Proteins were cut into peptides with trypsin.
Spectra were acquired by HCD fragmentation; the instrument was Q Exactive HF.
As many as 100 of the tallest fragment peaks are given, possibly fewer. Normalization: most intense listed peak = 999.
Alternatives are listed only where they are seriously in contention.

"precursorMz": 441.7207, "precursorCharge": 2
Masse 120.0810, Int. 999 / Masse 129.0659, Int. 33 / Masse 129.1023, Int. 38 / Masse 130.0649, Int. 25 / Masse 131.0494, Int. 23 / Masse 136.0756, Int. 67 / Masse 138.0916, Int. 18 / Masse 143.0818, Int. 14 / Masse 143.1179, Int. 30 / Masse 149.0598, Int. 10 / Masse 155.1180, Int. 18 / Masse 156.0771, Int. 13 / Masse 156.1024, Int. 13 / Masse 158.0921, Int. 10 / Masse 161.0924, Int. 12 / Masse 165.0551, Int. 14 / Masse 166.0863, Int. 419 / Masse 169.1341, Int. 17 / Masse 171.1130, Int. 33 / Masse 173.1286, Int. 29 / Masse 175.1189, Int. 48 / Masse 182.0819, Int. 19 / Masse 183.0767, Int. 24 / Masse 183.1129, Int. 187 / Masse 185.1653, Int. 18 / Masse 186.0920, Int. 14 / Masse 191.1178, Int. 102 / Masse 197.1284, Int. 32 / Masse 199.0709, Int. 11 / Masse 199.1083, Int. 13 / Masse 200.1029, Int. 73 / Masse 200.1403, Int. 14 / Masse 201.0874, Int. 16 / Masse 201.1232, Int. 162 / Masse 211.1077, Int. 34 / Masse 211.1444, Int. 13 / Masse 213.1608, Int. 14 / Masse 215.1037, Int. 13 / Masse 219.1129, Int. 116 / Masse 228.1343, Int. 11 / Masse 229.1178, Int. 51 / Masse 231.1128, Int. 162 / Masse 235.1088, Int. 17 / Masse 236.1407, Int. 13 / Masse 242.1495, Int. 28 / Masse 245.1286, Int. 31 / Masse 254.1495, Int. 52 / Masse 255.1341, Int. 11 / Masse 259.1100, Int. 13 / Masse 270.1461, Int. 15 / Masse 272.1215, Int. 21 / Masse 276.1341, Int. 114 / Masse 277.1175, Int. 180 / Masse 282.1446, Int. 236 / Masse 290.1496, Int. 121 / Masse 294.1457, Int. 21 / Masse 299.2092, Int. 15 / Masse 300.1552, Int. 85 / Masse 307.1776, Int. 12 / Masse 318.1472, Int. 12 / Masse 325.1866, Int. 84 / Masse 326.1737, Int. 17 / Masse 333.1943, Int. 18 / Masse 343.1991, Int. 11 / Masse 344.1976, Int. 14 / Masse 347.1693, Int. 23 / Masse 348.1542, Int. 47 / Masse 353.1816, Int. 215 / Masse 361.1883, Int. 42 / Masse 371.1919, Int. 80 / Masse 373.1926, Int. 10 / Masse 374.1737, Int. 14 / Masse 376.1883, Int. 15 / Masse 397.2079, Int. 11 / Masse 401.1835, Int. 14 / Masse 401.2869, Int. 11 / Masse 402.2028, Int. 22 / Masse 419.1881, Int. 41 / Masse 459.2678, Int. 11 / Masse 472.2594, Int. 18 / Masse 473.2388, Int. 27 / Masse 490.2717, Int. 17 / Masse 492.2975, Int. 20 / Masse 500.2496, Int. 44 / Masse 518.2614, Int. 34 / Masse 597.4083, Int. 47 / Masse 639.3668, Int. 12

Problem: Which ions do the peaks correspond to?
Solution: y1 +F (166.0863), y2 +Q (294.1457), b2 +EV (229.1178), b3 +A (300.1552), b4 +A (371.1919), b5 +F (518.2614), y2-H2O (276.1341), y2-NH3 (277.1175), y3-H2O (347.1693), y3-NH3 (348.1542), b2-H2O (211.1077), b3-H2O (282.1446), b4-H2O (353.1816), b5-H2O (500.2496), a2 (201.1232), a4 (343.1991), AA internal (143.0818), VA-CO internal (143.1179), VA internal (171.1130), AF-CO internal (191.1178), AQ internal (200.1029), AF internal (219.1129), VAA internal (242.1495), AAF internal (290.1496), AAFA internal (361.1883), immonium F (120.0810)

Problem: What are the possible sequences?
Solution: EVAAFAQF
Assignment confidence: high